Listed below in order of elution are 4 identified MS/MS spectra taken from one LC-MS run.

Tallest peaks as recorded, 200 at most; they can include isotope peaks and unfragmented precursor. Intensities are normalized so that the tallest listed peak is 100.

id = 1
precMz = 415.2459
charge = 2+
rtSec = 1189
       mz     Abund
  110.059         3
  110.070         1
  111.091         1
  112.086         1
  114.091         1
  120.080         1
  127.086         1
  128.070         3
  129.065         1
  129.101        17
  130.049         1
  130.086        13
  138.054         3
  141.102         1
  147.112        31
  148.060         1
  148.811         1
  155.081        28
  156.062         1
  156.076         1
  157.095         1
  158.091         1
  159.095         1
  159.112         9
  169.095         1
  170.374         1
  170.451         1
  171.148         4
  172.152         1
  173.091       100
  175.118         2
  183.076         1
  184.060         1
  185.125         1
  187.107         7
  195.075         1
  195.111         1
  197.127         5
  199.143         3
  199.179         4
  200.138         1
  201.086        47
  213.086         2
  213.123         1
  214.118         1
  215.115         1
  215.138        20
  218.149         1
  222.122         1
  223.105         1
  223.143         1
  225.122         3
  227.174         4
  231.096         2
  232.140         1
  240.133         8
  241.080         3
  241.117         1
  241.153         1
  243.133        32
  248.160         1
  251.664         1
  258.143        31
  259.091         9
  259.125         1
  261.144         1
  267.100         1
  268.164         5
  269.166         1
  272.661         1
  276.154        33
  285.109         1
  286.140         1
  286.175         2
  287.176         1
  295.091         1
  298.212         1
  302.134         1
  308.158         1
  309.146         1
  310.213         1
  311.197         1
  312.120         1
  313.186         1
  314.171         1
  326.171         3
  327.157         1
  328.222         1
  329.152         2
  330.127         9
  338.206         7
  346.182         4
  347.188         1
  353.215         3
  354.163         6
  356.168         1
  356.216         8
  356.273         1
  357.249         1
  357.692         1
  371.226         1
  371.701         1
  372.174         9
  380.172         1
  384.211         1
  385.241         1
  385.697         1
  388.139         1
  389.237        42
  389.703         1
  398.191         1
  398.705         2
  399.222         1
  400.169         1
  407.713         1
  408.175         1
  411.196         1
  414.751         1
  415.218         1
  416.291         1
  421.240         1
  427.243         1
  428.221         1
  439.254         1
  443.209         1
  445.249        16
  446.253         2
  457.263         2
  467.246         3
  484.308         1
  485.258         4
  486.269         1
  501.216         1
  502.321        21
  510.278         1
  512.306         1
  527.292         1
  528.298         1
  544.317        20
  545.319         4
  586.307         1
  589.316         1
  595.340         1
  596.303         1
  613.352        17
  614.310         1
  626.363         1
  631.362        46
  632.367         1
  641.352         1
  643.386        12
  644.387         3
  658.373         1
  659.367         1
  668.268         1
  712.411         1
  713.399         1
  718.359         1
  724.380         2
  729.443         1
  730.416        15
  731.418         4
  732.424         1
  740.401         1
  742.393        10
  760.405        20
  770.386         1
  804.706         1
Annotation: 175.118 (y1), 232.140 (y2), 346.182 (y3), 445.249 (y4), 544.317 (y5), 272.661 (y5++), 643.386 (y6), 730.416 (y7), 187.107 (b2), 286.175 (b3), 385.241 (b4), 484.308 (b5), 158.091 (y1-NH3), 215.115 (y2-NH3), 329.152 (y3-NH3), 428.221 (y4-NH3), 527.292 (y5-NH3), 626.363 (y6-NH3), 712.411 (y7-H2O), 169.095 (b2-H2O), 268.164 (b3-H2O), 159.112 (a2), 357.249 (a4), 112.086 (imm R-NH3), 269.166 (b3-H2O iso1), 287.176 (b3 iso1), 347.188 (y3 iso1), 446.253 (y4 iso1), 528.298 (y5-NH3 iso1), 545.319 (y5 iso1), 644.387 (y6 iso1), 731.418 (y7 iso1), 732.424 (y7 iso2)
Matches:
1. VSVVVNGR - fairly high
PTMs: none | Calculated monoisotopic mass: 828.4818 Da | Error: -5.4 ppm | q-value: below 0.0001

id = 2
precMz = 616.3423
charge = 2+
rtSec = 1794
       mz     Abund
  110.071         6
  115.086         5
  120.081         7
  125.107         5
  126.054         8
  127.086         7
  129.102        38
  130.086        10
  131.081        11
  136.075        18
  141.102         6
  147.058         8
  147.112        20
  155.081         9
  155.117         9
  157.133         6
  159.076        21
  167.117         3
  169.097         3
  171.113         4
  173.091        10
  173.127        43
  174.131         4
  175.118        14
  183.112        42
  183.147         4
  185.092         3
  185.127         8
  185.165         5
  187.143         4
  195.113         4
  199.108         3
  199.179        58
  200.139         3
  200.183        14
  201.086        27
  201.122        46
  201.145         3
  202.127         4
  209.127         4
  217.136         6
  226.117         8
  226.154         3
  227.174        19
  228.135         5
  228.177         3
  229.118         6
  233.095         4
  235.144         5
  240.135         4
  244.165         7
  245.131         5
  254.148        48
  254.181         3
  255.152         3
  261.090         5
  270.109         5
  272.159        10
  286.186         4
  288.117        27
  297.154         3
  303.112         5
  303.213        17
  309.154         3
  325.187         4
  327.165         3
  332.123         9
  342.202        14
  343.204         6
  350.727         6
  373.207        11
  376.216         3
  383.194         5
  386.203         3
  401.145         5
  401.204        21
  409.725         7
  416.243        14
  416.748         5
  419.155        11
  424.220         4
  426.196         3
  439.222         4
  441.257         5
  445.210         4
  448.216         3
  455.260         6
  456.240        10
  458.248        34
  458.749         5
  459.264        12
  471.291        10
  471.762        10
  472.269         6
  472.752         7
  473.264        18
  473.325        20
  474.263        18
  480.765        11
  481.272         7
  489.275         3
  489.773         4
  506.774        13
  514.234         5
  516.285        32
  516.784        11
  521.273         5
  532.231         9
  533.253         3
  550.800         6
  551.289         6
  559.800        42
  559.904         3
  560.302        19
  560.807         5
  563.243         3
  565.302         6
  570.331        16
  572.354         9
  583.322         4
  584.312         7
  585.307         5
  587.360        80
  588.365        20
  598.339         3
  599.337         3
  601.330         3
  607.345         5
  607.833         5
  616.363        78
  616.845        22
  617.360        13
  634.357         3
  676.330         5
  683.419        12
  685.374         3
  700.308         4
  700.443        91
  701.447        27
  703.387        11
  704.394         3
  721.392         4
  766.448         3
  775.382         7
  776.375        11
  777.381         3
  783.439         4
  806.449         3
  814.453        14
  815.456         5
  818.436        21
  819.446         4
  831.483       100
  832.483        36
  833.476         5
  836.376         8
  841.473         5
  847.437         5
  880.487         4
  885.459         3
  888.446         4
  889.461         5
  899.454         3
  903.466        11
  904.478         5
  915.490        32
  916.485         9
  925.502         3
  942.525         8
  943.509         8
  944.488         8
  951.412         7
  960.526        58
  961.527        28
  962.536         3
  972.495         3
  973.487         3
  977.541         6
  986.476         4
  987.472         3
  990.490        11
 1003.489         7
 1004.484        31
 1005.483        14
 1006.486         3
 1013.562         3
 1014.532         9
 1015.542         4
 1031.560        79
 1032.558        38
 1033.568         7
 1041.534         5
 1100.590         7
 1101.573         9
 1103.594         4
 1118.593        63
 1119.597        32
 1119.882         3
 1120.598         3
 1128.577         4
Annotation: 147.112 (y1), 303.213 (y2), 587.360 (y5), 700.443 (y6), 350.727 (y6++), 831.483 (y7), 416.243 (y7++), 960.526 (y8), 480.765 (y8++), 1031.560 (y9), 516.285 (y9++), 1118.593 (y10), 559.800 (y10++), 201.122 (b2), 272.159 (b3), 401.204 (b4), 129.102 (y1-H2O), 130.086 (y1-NH3), 286.186 (y2-NH3), 570.331 (y5-NH3), 683.419 (y6-NH3), 814.453 (y7-NH3), 471.762 (y8-H2O++), 1014.532 (y9-NH3), 1100.590 (y10-H2O), 1101.573 (y10-NH3), 550.800 (y10-H2O++), 551.289 (y10-NH3++), 183.112 (b2-H2O), 254.148 (b3-H2O), 383.194 (b4-H2O), 514.234 (b5-H2O), 173.127 (a2), 244.165 (a3), 373.207 (a4), 607.833 (precursor-NH3++), 131.081 (internal SA-CO), 159.076 (internal SA), 171.113 (internal GI), 173.091 (internal AE-CO), 200.139 (internal LN-CO), 201.086 (internal AE), 217.136 (internal ML-CO), 228.135 (internal LN), 233.095 (internal EM-CO), 245.131 (internal ML), 261.090 (internal EM), 270.109 (internal SAE-H2O), 288.117 (internal SAE), 332.123 (internal AEM), 419.155 (internal SAEM), 441.257 (internal NGIR), 445.210 (internal AEML), 174.131 (a2 iso1), 202.127 (b2 iso1), 255.152 (b3-H2O iso1), 416.748 (y7++ iso1), 516.784 (y9++ iso1), 560.302 (y10++ iso1), 560.807 (y10++ iso2), 588.365 (y5 iso1), 701.447 (y6 iso1), 815.456 (y7-NH3 iso1), 832.483 (y7 iso1), 961.527 (y8 iso1), 962.536 (y8 iso2), 1015.542 (y9-NH3 iso1), 1032.558 (y9 iso1), 1033.568 (y9 iso2), 1119.597 (y10 iso1), 1120.598 (y10 iso2)
Matches:
1. LSAEMLNGIRK - high
PTMs: none | Calculated monoisotopic mass: 1230.6754 Da | Error: -4.4 ppm | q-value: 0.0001

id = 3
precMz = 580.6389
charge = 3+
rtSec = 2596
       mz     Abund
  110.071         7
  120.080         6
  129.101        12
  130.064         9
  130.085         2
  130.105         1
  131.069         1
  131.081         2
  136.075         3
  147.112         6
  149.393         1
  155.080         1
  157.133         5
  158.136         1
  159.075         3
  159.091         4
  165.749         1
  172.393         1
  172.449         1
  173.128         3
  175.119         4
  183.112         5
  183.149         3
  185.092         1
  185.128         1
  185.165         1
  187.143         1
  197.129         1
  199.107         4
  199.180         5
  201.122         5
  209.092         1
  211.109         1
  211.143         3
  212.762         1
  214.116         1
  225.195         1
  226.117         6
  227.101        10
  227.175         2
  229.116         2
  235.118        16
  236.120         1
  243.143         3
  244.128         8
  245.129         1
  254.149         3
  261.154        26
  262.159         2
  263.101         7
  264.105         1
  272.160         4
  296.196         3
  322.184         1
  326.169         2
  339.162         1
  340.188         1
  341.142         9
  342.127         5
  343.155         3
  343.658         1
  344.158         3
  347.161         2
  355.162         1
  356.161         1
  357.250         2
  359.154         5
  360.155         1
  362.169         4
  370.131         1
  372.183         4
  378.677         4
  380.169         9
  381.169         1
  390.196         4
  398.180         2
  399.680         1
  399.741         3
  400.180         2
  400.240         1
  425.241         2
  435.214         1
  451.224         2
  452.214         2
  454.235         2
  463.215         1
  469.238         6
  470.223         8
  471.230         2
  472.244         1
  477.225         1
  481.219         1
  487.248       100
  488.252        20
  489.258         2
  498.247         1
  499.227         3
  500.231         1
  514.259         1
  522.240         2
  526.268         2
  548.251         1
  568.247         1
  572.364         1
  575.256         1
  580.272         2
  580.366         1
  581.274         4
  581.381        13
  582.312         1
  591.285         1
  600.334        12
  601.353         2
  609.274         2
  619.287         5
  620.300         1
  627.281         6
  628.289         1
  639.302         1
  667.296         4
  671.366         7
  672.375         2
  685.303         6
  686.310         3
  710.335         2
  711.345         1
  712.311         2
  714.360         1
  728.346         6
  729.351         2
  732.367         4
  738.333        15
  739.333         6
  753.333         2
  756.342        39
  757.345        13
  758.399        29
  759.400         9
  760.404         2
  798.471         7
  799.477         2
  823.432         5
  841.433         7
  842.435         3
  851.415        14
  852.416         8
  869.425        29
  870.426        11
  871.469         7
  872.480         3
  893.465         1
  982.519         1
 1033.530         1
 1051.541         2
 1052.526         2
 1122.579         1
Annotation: 147.112 (y1), 261.154 (y2), 131.081 (y2++), 390.196 (y3), 487.248 (y4), 244.128 (y4++), 600.334 (y5), 671.366 (y6), 758.399 (y7), 235.118 (b2), 398.180 (b3), 499.227 (b4), 685.303 (b5), 343.155 (b5++), 756.342 (b6), 378.677 (b6++), 869.425 (b7), 435.214 (b7++), 129.101 (y1-H2O), 130.085 (y1-NH3), 243.143 (y2-H2O), 372.183 (y3-H2O), 469.238 (y4-H2O), 470.223 (y4-NH3), 380.169 (b3-H2O), 481.219 (b4-H2O), 667.296 (b5-H2O), 738.333 (b6-H2O), 851.415 (b7-H2O), 526.268 (b9-H2O++), 471.230 (a4), 728.346 (a6), 841.433 (a7), 157.133 (internal AL-CO), 159.075 (internal SA), 173.128 (internal IS-CO), 183.112 (internal IS-H2O), 183.149 (internal IP-CO), 185.128 (internal AL), 199.107 (internal PE-CO), 199.180 (internal LI-CO), 201.122 (internal IS), 209.092 (internal PE-H2O), 211.143 (internal IP), 227.101 (internal PE), 227.175 (internal LI), 254.149 (internal ISA-H2O), 272.160 (internal ISA), 341.142 (internal PEN), 344.158 (internal PYT-H2O), 362.169 (internal PYT), 548.251 (internal PYTW), 619.287 (internal PYTWA), 732.367 (internal PYTWAL), 110.071 (imm H), 136.075 (imm Y), 159.091 (imm W), 130.105 (y1-H2O iso1), 158.136 (internal AL-CO iso1), 236.120 (b2 iso1), 262.159 (y2 iso1), 343.658 (b5++ iso1), 381.169 (b3-H2O iso1), 488.252 (y4 iso1), 489.258 (y4 iso2), 500.231 (b4 iso1), 672.375 (y6 iso1), 686.310 (b5 iso1), 729.351 (a6 iso1), 739.333 (b6-H2O iso1), 757.345 (b6 iso1), 759.400 (y7 iso1), 760.404 (y7 iso2), 842.435 (a7 iso1), 852.416 (b7-H2O iso1), 870.426 (b7 iso1)
Matches:
1. HPYTWALISAIPENK - high
PTMs: none | Calculated monoisotopic mass: 1738.9043 Da | Error: -5.4 ppm | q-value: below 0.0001

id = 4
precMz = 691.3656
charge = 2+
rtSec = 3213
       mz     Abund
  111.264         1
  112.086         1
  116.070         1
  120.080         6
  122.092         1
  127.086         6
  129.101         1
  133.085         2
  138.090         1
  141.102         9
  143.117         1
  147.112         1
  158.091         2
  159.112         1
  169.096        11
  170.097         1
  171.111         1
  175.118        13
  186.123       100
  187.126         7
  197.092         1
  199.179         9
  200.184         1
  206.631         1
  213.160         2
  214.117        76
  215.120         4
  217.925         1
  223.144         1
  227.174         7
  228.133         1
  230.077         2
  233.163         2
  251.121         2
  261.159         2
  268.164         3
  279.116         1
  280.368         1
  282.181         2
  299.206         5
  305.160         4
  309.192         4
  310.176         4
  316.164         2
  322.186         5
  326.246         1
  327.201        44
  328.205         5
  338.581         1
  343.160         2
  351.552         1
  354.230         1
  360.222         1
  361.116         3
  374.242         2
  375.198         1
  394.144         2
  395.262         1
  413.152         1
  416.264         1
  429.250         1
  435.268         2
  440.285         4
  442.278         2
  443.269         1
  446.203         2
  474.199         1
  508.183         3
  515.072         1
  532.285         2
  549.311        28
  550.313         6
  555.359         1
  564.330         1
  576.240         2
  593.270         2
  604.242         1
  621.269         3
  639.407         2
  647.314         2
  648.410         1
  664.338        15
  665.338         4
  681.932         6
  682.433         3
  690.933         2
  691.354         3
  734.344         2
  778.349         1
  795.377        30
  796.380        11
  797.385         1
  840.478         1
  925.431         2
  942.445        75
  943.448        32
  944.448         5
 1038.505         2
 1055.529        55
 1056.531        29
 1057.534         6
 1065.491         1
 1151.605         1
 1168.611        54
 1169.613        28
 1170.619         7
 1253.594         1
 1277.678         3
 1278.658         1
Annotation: 175.118 (y1), 322.186 (y2), 435.268 (y3), 549.311 (y4), 664.338 (y5), 795.377 (y6), 942.445 (y7), 1055.529 (y8), 1168.611 (y9), 214.117 (b2), 327.201 (b3), 440.285 (b4), 158.091 (y1-NH3), 305.160 (y2-NH3), 532.285 (y4-NH3), 647.314 (y5-NH3), 778.349 (y6-NH3), 1038.505 (y8-NH3), 197.092 (b2-NH3), 309.192 (b3-H2O), 310.176 (b3-NH3), 186.123 (a2), 299.206 (a3), 199.179 (internal LL-CO), 213.160 (internal VL), 227.174 (internal LL), 228.133 (internal NI), 230.077 (internal DN), 233.163 (internal LF-CO), 251.121 (internal FM-CO), 261.159 (internal LF), 279.116 (internal FM), 343.160 (internal DNI), 361.116 (internal MDN), 374.242 (internal LLF), 375.198 (internal NIF), 394.144 (internal FMD), 474.199 (internal MDNI), 508.183 (internal FMDN), 112.086 (imm R-NH3), 120.080 (imm F), 187.126 (a2 iso1), 200.184 (internal LL-CO iso1), 215.120 (b2 iso1), 328.205 (b3 iso1), 550.313 (y4 iso1), 665.338 (y5 iso1), 796.380 (y6 iso1), 797.385 (y6 iso2), 943.448 (y7 iso1), 944.448 (y7 iso2), 1056.531 (y8 iso1), 1057.534 (y8 iso2), 1169.613 (y9 iso1), 1170.619 (y9 iso2)
Matches:
1. NVLLFMDNIFR - high
PTMs: none | Calculated monoisotopic mass: 1380.7224 Da | Error: -4.2 ppm | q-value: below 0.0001

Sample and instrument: Digestion was done with trypsin. Fragmentation: HCD; instrument: Orbitrap Exploris 480.